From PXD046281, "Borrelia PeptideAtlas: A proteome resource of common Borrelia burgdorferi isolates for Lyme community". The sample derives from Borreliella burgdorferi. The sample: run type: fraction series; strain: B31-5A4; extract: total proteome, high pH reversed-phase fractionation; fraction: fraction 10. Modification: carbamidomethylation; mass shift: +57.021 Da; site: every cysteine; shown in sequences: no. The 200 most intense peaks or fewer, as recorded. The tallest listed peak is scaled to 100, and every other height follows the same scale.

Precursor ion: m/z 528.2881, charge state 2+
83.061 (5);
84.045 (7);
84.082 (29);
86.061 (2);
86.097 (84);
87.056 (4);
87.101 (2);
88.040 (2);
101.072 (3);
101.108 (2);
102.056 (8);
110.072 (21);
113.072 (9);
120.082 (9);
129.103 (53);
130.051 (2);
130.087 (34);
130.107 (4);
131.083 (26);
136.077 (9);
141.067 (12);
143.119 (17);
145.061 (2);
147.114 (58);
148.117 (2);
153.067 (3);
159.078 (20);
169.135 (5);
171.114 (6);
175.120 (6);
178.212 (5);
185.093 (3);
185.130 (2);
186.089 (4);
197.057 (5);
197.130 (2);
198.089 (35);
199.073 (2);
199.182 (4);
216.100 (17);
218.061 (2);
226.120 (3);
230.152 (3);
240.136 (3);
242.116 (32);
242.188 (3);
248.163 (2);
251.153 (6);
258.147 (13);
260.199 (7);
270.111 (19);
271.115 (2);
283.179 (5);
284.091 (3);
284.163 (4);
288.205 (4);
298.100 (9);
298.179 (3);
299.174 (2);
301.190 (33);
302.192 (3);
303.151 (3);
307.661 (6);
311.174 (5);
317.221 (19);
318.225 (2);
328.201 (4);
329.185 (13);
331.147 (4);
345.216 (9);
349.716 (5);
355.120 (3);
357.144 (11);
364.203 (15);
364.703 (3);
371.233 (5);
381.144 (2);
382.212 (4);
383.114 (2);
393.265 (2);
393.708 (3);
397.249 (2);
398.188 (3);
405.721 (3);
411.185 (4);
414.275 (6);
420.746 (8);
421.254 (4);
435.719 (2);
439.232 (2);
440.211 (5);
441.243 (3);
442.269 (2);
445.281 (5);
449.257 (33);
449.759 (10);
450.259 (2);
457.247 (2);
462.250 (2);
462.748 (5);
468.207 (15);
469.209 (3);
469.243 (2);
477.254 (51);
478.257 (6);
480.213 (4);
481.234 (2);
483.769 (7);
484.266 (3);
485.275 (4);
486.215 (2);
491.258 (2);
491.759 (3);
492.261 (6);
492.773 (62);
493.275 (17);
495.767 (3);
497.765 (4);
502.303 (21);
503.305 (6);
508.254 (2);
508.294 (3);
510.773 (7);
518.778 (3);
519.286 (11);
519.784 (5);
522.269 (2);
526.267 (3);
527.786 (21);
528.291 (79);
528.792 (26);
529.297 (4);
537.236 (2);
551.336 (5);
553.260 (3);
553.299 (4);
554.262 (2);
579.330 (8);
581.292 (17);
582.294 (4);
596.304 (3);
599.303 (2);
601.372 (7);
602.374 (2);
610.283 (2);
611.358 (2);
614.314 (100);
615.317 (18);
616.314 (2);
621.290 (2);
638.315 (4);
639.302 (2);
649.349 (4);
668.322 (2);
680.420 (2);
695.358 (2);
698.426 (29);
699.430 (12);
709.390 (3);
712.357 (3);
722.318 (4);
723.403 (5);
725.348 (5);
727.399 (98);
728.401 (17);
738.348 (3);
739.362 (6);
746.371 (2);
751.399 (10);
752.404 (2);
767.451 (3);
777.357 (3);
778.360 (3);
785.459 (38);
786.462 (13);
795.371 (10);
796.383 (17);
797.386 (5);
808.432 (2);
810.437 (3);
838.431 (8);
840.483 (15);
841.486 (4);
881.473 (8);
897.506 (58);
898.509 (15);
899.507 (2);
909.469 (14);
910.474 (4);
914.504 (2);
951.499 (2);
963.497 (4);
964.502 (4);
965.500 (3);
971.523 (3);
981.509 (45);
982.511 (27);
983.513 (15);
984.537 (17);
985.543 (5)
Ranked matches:
1) ASGLLHCGIK, secure, 99%
Calculated monoisotopic mass: 1054.5593 Da
Matched intensity: 66%
Bond coverage: 9 of 9
Order not fixed by the main ion series: none
Annotated peaks: 614.31 (y5); 727.40 (y6); 86.10 (immonium L/I); 528.29 (prec 2+); 492.77 (y9 2+); 147.11 (y1); 897.51 (y8); 129.10 (y1-H2O); 477.25 (y4); 198.09 (b3-H2O); 130.09 (y1-NH3); 301.19 (a4); 449.26 (y8 2+); 84.08 (immonium K-NH3); 528.79 (prec 2+ iso1); 131.08 (a2); 110.07 (immonium H); 159.08 (b2); 317.22 (y3); 615.32 (y5 iso1); 984.54 (y9); 728.40 (y6 iso1); 216.10 (b3); 143.12 (GL-CO internal); 493.28 (y9 2+ iso1); 796.38 (b8); 898.51 (y8 iso1); 364.20 (y6 2+); 468.21 (LHCG internal); 840.48 (y7); 909.47 (b9); 258.15 (SGL internal); 329.19 (b4); 141.07 (b2-H2O); 519.29 (prec-H2O 2+); 449.76 (y8 2+ iso1); 298.10 (HC internal); 579.33 (b6); 420.75 (y7 2+); 881.47 (a9); 483.77 (y9-H2O 2+); 260.20 (y2); 171.11 (GL internal); 307.66 (y5 2+); 414.28 (a5); 739.36 (b7); 478.26 (y4 iso1); 251.15 (LH internal); 797.39 (b8 iso1); 551.34 (a6); 311.17 (b4-H2O); 985.54 (y9 iso1); 371.23 (SGLL internal); 519.78 (prec-H2O 2+ iso1); 130.11 (y1-H2O iso1); 331.15 (CGI internal); 910.47 (b9 iso1); 529.30 (prec 2+ iso2); 841.49 (y7 iso1); 411.19 (LHC internal); 421.25 (GLLH internal); 240.14 (SGL-H2O internal); 364.70 (y6 2+ iso1); 355.12 (HCG internal); 242.19 (y2-H2O); 302.19 (a4 iso1); 469.21 (LHCG internal iso1); 484.27 (y9-H2O 2+ iso1); 101.11 (immonium K); 442.27 (b5); 87.10 (immonium L/I iso1); 318.23 (y3 iso1); 148.12 (y1 iso1); 616.31 (y5 iso2); 218.06 (CG internal); 899.51 (y8 iso2); 450.26 (y8 2+ iso2); 145.06 (SG internal)